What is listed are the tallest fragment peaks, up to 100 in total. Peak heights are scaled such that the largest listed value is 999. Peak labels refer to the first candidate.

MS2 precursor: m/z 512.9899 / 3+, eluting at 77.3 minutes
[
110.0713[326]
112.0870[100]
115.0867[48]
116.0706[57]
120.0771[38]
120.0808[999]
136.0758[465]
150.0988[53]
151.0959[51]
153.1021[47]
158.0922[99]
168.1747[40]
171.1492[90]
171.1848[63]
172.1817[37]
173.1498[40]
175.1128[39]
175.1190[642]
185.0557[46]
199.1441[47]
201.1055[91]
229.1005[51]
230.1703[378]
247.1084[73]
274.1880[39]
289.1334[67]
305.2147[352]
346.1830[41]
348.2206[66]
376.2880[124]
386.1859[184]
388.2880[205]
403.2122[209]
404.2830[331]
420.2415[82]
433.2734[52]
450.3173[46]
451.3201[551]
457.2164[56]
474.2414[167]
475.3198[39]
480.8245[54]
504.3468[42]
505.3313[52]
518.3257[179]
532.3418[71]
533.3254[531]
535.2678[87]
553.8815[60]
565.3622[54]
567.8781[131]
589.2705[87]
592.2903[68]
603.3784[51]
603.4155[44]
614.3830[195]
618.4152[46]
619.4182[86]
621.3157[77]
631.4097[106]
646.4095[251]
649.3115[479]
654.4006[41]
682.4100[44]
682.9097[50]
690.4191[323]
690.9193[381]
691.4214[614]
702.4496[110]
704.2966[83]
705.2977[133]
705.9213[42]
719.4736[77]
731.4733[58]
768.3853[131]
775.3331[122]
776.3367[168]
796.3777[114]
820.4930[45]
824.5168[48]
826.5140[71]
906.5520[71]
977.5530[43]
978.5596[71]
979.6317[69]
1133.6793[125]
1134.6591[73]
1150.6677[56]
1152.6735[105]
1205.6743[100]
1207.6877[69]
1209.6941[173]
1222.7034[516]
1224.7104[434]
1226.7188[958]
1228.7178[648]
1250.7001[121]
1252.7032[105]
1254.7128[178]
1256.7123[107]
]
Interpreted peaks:
| m/z | ion |
|---|---|
| 175.1190 | y1+ |
| 305.2147 | cleaved tag |
| 404.2830 | b1+ |
| 403.2122 | y3+ |
| 614.3830 | b3-NH3+ |
| 386.1859 | y3-NH3+ |
| 518.3257 | b2+ |
| 567.8781 | b5++ |
| 1133.6793 | y7+ |
| 376.2880 | a1+ |
| 702.4496 | b4+ |
| 631.4097 | b3+ |
| 112.0870 | imm R-NH3 |
| 158.0922 | y1-NH3+ |
| 906.5520 | y5+ |
| 289.1334 | y2-NH3+ |
| 603.4155 | a3+ |
Plausible peptides:
1. [TMTpro]-VNLAK[TMTpro]PMR - 99%
Mods: a TMTpro tag on the N-terminus and a TMTpro tag on K5; Molecular formula: C56[13C]14H123N15[15N]4O16S; Calculated monoisotopic mass: 1535.9467 Da; Explained intensity: 19%; Cleavages seen: 6 of 7; From protein: Peptidyl-prolyl cis-trans isomerase E (PPIE, Q9UNP9); Protein positions: 79-86; Measured neutral mass: 1535.948 Da; Stretches of unproven order: P6-M7

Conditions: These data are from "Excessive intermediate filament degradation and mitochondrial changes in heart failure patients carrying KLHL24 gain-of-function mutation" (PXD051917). Sample source (organism): Homo sapiens. Digestion was done with trypsin. Fragment spectra were generated by HCD and measured on Orbitrap Exploris 480.